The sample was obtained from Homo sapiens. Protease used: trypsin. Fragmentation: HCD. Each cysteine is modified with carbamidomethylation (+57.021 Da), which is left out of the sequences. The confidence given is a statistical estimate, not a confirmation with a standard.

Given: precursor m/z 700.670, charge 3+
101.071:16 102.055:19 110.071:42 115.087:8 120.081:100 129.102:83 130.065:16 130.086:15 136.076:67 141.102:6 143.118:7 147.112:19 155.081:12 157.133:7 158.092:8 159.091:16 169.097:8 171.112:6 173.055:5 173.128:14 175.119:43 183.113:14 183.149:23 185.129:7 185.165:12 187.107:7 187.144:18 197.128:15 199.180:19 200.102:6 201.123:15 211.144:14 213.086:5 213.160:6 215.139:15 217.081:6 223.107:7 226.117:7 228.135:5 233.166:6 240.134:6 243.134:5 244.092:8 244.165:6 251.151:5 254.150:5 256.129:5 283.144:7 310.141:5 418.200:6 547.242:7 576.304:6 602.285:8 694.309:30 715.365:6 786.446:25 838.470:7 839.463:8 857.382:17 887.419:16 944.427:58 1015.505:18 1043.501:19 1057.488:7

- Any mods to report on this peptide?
  The answer is no.

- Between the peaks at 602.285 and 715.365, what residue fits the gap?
  The residue mass of leucine or isoleucine (L/I) is 113.084, which matches the gap of 113.080.

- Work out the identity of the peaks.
  m/z 175.119: y1+ +R
m/z 418.200: y3+ +NE
m/z 547.242: y4+ +E
m/z 694.309: y5+ +F
m/z 857.382: y6+ +Y
m/z 1057.488: y8+ +LS
m/z 602.285: b4+
m/z 715.365: b5+ +L
m/z 887.419: b7+ +GD
m/z 944.427: b8+ +G
m/z 1043.501: b9+ +V
m/z 158.092: y1-NH3+
m/z 1015.505: a9+
m/z 143.118: int LG-CO
m/z 171.112: int LG
m/z 173.055: int GD
m/z 173.128: int LS-CO
m/z 183.113: int LS-H2O
m/z 185.165: int VL-CO
m/z 201.123: int LS
m/z 213.160: int VL
m/z 244.092: int EN
m/z 102.055: immonium E
m/z 120.081: immonium F
m/z 136.076: immonium Y
m/z 159.091: immonium W

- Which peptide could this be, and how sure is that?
  RWCVLGDGVLSYFENER
Assignment confidence: confident, 99%